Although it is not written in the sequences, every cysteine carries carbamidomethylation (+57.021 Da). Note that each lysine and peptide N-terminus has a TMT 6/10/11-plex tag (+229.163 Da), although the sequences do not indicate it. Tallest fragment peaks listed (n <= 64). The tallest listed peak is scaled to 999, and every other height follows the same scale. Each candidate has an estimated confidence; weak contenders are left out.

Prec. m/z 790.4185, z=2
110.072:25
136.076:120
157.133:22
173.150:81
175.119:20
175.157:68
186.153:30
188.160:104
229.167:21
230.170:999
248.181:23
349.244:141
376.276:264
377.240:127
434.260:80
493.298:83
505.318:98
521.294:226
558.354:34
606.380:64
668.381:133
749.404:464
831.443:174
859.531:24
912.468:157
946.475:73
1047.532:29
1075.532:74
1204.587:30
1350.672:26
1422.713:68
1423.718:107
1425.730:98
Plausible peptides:
  FGSIDYYEK: 99%
Elemental formula: C69[13C]8H112N12[15N]2O21 | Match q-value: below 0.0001 | From protein: RNA binding motif protein 4.2 (rbm4.2, Q803F7) | Position in protein: 263-271 | Measured neutral mass: 1578.822 Da
Labelled peaks:
- 376.276: y1
- 505.318: y2
- 668.381: y3
- 831.443: y4
- 946.475: y5
- 377.240: b1
- 434.260: b2
- 521.294: b3
- 749.404: b5
- 912.468: b6
- 1075.532: b7
- 1204.587: b8
- 349.244: a1
- 493.298: a3
- 1047.532: a7
- 136.076: imm Y
- 230.170: whole tag

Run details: Taxonomy: Danio rerio. Experimental condition: material: testis; time: 21 days exposure. The protease used was trypsin. Instrument = Q Exactive.